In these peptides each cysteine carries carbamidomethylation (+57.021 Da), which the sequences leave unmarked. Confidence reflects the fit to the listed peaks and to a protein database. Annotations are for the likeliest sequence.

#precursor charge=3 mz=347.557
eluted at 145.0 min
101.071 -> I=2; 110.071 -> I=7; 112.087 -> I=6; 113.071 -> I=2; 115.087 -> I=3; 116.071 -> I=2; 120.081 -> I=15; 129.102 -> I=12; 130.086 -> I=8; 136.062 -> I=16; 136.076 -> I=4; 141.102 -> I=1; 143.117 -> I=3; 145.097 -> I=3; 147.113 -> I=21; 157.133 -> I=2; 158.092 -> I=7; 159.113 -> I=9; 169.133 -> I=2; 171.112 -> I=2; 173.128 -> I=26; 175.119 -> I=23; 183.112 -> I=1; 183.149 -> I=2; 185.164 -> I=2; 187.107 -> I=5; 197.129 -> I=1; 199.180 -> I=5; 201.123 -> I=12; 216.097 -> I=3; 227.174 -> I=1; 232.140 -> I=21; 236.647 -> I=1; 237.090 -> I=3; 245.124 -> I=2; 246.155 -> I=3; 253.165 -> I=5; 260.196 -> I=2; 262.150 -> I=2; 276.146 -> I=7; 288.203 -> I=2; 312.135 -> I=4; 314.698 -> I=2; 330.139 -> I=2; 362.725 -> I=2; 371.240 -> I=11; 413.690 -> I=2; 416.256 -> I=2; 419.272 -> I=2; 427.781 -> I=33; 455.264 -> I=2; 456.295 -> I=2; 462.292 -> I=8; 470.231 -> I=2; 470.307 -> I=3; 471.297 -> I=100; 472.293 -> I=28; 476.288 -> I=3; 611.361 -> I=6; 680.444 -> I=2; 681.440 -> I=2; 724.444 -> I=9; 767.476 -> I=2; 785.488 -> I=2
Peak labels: R-NH3 immonium = 112.09, y1-NH3 = 158.09, a2 = 159.11, internal SL-CO = 173.13, y1 = 175.12, internal SL-H2O = 183.11, b2 = 187.11, internal LL-CO = 199.18, internal SL = 201.12, internal LL = 227.17, y4 2+ = 236.65, y2-NH3 = 245.12, y2 = 262.15, y5 2+ = 314.70, y6-NH3 2+ = 362.73, y6 2+ = 371.24, y7-NH3 2+ = 419.27, y7 2+ = 427.78, y4-NH3 = 455.26, y8-H2O 2+ = 462.29, internal SLLR = 470.31, y8 2+ = 471.30, y5-NH3 = 611.36, y6-NH3 = 724.44
Potential peptides: {"VSLLRPLSR": 0.99}
Chemical formula: C46H85N15O12; Monoisotopic mass: 1039.6502 Da; Share of listed intensity explained: 57%; Cleavages seen: 7 of 8; Protein match: Chondroitin sulfate glucuronyltransferase (CHPF2, Q9P2E5); Species: Homo sapiens; Order taken from the database: P6-L7

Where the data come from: The sample was taken from Homo sapiens. Sample details: material: cell line; strain: TYKNUCP. The protein sample was treated with trypsin for digestion. Spectra were acquired by HCD fragmentation.